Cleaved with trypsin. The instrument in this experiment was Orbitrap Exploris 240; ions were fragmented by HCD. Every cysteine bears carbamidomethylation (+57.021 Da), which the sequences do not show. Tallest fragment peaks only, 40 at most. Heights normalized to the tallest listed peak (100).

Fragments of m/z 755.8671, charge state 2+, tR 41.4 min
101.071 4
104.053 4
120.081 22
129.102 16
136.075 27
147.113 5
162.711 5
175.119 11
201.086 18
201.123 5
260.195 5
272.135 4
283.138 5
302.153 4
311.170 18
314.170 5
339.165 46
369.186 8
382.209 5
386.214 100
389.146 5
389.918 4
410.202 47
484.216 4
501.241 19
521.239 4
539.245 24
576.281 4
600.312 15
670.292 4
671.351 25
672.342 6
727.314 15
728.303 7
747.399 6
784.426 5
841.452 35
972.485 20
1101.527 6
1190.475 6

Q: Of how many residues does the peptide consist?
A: 14 residues in total.

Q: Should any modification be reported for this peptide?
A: Yes. The peptide carries the following: cyclisation to pyroglutamate on the N-terminus.

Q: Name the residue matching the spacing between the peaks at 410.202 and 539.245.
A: Here the gap is 129.043, a match for glutamate (E) with its residue mass of 129.043.

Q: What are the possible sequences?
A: (pyro)-QNLAEMGLAVDPNR
Posterior probability: 0.99

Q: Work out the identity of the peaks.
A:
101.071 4 Q immonium
104.053 4 M immonium
120.081 22 ?
129.102 16 ?
136.075 27 ?
147.113 5 ?
162.711 5 ?
175.119 11 y1+
201.086 18 AE internal
201.123 5 ?
260.195 5 ?
272.135 4 y2-NH3+
283.138 5 ?
302.153 4 MGL internal
311.170 18 a3+
314.170 5 LAE internal
339.165 46 b3+
369.186 8 y3-NH3+
382.209 5 a4+
386.214 100 y3+
389.146 5 AEMG internal
389.918 4 ?
410.202 47 b4+
484.216 4 y4-NH3+
501.241 19 y4+
521.239 4 b5-H2O+
539.245 24 b5+
576.281 4 ?
600.312 15 y5+
670.292 4 b6+
671.351 25 y6+
672.342 6 ?
727.314 15 b7+
728.303 7 ?
747.399 6 ?
784.426 5 y7+
841.452 35 y8+
972.485 20 y9+
1101.527 6 y10+
1190.475 6 ?

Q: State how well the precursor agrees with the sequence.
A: The theoretical value, m/z 755.8696, yields a relative error of -3.3 ppm.

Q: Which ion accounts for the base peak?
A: The ion y3+ gives the peak at m/z 386.214; it corresponds to the last 3 residues (PNR), charge 1+.

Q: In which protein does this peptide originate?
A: Nucleolar protein 16 (NOP16, Q9Y3C1), residues 51 to 64.

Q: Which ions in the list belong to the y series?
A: y1, y3, y4, y5, y6, y7, y8, y9 and y10.